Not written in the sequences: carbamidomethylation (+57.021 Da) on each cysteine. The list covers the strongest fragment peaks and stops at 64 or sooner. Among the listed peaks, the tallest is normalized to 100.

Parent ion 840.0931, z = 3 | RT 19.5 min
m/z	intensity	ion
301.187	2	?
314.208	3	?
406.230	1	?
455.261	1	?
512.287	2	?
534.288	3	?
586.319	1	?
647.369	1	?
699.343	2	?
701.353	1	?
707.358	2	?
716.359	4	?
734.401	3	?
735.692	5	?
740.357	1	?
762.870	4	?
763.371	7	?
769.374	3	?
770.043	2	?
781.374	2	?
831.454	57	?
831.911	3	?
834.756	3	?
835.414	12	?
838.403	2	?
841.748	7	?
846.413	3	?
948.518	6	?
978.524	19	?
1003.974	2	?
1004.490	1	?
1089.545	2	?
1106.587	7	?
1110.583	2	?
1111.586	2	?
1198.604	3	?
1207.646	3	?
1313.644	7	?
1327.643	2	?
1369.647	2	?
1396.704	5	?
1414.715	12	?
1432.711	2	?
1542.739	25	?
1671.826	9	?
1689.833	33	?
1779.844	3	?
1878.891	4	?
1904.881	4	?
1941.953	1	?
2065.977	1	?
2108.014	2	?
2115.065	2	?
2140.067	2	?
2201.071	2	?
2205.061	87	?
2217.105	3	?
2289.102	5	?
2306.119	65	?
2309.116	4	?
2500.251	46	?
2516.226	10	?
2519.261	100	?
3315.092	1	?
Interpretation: no confident match

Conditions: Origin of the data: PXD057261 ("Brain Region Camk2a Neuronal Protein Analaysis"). The sample is from Mus musculus. The proteins had been digested by trypsin. Note that the instrument was timsTOF Pro.